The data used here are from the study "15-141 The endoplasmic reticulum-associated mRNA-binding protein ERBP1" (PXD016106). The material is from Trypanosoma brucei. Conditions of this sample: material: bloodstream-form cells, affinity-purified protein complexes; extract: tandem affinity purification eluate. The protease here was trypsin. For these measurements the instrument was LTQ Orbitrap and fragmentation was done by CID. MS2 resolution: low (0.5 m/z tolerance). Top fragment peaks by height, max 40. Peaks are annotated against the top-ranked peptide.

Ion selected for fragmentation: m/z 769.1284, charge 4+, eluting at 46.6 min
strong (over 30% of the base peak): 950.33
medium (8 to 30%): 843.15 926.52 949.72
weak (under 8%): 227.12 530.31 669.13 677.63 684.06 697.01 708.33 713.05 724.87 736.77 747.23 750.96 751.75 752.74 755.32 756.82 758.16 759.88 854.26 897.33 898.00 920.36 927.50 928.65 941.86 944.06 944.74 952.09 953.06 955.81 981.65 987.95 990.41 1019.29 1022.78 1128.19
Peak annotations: 990.41 y19(2+), 843.15 y24(3+), 897.33 y25(3+) +Y, 926.52 y26(3+) +S, 949.72 y27(3+) +A
Sequence: ILASYGDVYISDAFGTAHRDSATM(ox)TGIPK - uncertain / ILSSYGDVYISDAFGTAHRDSATMTGIPK - outside chance
More than one sequence is compatible with the scan.